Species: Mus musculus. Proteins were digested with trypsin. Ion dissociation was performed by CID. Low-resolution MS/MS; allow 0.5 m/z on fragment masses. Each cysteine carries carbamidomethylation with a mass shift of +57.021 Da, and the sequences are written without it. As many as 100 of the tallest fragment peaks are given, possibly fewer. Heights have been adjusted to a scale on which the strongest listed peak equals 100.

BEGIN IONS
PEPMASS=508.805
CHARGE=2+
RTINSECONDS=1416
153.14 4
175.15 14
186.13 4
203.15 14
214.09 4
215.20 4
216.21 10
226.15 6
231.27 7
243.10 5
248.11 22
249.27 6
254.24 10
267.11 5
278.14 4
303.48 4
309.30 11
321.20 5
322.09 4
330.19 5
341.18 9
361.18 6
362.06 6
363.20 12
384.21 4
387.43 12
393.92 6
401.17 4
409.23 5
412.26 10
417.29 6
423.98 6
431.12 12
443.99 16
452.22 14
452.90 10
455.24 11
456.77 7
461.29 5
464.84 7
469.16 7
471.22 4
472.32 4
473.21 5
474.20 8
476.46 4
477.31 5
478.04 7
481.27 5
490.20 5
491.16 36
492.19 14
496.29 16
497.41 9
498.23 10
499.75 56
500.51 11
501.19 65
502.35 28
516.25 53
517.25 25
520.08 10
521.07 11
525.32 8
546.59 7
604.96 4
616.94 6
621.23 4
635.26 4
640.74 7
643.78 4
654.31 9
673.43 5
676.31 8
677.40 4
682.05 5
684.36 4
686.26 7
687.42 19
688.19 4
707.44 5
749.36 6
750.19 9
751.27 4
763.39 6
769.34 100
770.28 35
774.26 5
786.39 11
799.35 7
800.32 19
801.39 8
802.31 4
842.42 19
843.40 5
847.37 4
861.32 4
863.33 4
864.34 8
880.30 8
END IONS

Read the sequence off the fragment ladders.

From precursor m/z 508.805 and charge 2+, the neutral mass comes to 1015.595 Da.

y ladder from the C-terminus, baseline water + proton = 19.018:
y(n) 153.14: +134.12 = residues not identified by this step
y(n) 254.24: +101.10 = T
y(n) 341.18: +86.94 = S
y(n) 412.26: +71.08 = A
y(n) 525.32: +113.06 = L/I
y(n) 654.31: +128.99 = E
y(n) 769.34: +115.03 = D
From the last y ion up to MH+: 247.26 = perhaps C(+57.02) + S (order unknown)

We read the b series from the N-terminus, starting from a proton (1.007):
b2 248.11: +247.10 = perhaps C(+57.02) + S (order unknown)
b3 363.20: +115.09 = D
b(n) 676.31: +313.11 = residues not identified by this step
b(n) 763.39: +87.08 = S
b(n) 864.34: +100.95 = T
Remaining mass between the last b ion and MH+ - H2O: 134.25 = residues not identified by this step

Combined: {247.10}DELAST{134.12}. These steps give only the mass of each gap. L = Leu or Ile.

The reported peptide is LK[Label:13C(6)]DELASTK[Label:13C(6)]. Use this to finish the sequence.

LK[Label:13C(6)] accounts for the 247.10 gap (calc. 247.199).
K[Label:13C(6)] accounts for the 134.12 gap (calc. 134.115).
The peptide's calculated mass is 1015.595 Da.

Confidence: high, 99%
Annotated peaks: y7 (769.34) | precursor-H2O²⁺ (499.75) | y7 13C (770.28) | b2 (248.11) | y8²⁺ (452.22) | b3 (363.20) | y2 (254.24) | y4 (412.26) | y3 (341.18) | y6 (654.31) | y5 (525.32) | b8 (864.34) | b4-H2O (474.20) | b6 (676.31) | b2-NH3 (231.27) | b7 (763.39) | b8-NH3 (847.37) | y1 (153.14) | b6 13C (677.40)